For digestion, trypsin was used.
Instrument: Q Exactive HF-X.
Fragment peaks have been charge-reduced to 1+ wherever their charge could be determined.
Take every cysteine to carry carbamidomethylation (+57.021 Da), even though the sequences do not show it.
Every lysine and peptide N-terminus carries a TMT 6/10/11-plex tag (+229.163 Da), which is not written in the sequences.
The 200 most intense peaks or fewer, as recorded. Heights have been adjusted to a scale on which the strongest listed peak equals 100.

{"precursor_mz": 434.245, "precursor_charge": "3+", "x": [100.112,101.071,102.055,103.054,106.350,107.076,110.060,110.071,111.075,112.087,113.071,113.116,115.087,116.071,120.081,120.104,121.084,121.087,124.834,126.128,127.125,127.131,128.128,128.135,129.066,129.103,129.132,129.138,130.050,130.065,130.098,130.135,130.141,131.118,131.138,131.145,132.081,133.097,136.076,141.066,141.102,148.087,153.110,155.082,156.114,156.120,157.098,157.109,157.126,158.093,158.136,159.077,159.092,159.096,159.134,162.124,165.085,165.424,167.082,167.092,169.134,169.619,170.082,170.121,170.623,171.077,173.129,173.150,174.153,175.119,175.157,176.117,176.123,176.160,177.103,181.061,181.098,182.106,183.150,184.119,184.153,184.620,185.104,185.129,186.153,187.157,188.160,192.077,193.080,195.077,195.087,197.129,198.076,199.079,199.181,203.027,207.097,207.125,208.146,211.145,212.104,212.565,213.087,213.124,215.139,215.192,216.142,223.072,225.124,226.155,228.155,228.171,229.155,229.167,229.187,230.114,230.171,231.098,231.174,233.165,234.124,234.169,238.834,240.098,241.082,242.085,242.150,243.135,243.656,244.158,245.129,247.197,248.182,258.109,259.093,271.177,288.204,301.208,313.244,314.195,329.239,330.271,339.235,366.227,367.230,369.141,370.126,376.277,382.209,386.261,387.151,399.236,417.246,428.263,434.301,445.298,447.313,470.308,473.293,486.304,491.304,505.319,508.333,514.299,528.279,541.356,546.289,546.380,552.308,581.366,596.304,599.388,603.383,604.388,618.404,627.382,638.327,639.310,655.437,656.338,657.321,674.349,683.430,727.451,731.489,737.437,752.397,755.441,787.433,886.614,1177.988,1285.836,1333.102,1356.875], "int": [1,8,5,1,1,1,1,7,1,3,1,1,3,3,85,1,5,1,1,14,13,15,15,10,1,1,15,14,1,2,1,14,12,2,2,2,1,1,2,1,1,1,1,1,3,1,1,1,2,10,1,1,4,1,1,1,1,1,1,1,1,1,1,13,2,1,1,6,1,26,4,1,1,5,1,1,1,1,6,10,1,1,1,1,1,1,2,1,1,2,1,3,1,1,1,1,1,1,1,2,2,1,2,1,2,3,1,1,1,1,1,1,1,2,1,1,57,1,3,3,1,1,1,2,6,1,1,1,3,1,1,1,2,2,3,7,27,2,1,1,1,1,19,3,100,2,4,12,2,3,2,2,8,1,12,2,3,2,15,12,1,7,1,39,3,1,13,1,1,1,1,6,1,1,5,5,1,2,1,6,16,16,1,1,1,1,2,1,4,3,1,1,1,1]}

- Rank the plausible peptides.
  HFLQEELR
Posterior probability: 99%

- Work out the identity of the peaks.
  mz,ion
101.07,Imm-Q
102.06,Imm-E
110.07,Imm-H
111.08,Imm-H isotope
112.09,Imm-R-NH3
120.08,Imm-F
121.08,Imm-F isotope
126.13,reporter
127.13,reporter
127.13,reporter
128.13,reporter
128.14,reporter
129.13,reporter
129.14,reporter
130.14,reporter
130.14,reporter
131.14,reporter
131.15,reporter
157.11,y1-H2O
158.09,y1-NH3
175.12,y1
176.12,y1 isotope
184.12,b1++
184.62,b1++ isotope
215.14,int. EL-CO
216.14,int. EL-CO isotope
225.12,int. EL-H2O
230.11,int. QE-CO
230.17,whole tag
231.10,int. EE-CO
231.17,whole tag isotope
240.10,int. QE-H2O
241.08,int. EE-H2O
242.09,int. EE-H2O isotope
242.15,int. LQ
243.14,int. EL
258.11,int. QE
259.09,int. EE
271.18,y2-NH3
288.20,y2
314.20,b3++
339.24,a1
367.23,b1
369.14,int. QEE-H2O
387.15,int. QEE
399.24,y3-H2O
417.25,y3
486.30,a2
514.30,b2
528.28,y4-H2O
546.29,y4
599.39,a3
627.38,b3
656.34,y5-H2O
657.32,y5-NH3
674.35,y5
727.45,a4
737.44,b4-H2O
755.44,b4
787.43,y6